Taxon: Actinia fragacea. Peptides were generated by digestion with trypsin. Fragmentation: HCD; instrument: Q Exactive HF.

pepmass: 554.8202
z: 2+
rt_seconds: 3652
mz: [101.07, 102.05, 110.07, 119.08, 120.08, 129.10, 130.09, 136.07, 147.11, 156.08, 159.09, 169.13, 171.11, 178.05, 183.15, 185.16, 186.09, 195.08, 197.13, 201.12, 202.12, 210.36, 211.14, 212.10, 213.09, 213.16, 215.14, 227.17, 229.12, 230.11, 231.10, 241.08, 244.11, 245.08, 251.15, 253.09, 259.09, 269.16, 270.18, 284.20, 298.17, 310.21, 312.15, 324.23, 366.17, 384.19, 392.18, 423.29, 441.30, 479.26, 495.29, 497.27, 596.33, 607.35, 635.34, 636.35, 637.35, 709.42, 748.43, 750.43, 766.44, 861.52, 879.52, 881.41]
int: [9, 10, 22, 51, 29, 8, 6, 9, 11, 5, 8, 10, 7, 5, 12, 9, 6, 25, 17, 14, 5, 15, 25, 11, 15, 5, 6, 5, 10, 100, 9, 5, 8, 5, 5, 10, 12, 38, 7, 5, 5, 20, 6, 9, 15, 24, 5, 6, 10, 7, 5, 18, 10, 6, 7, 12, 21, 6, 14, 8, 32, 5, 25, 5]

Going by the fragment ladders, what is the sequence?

Neutral precursor mass: 1107.626 Da, from m/z 554.8202 at charge 2+.

y series (read from the C-terminus; start 19.018, water plus a proton):
y2 269.16: +250.14 = a gap that could be H + L/I
y3 384.19: +115.03 = D
y4 497.27: +113.08 = L/I
y5 596.33: +99.06 = V
y6 709.42: +113.09 = L/I
y7 766.44: +57.02 = G
y8 879.52: +113.08 = L/I
Intact peptide (MH+) less the final y ion: 229.11 = a gap that could be Q + T

Sequence with mass gaps: {229.11}LGLVLD{250.14}. Each L may be isoleucine.

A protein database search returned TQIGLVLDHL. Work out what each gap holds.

229.11 Da is TQ, whose residues add up to 229.106.
250.14 Da is HL, whose residues add up to 250.143.
The whole peptide comes to 1107.629 Da, against 1107.626 measured.

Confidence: 99%
Labelled peaks: {"b2": 230.11, "y2": 269.16, "y7": 766.44, "y8": 879.52, "y3": 384.19, "H immonium": 110.07, "y4": 497.27, "y3-H2O": 366.17, "b2-NH3": 213.09, "int LD-CO": 201.12, "y7-H2O": 748.43, "b2-H2O": 212.10, "y5": 596.33, "int DH": 253.09, "int LD": 229.12, "int LV-CO": 185.16, "Q immonium": 101.07, "int IG": 171.11, "int GLV": 270.18, "y4-H2O": 479.26, "y6": 709.42, "a2": 202.12, "y8-H2O": 861.52, "int IGL": 284.20, "b5-H2O": 495.29, "int LV": 213.16, "y2-H2O": 251.15}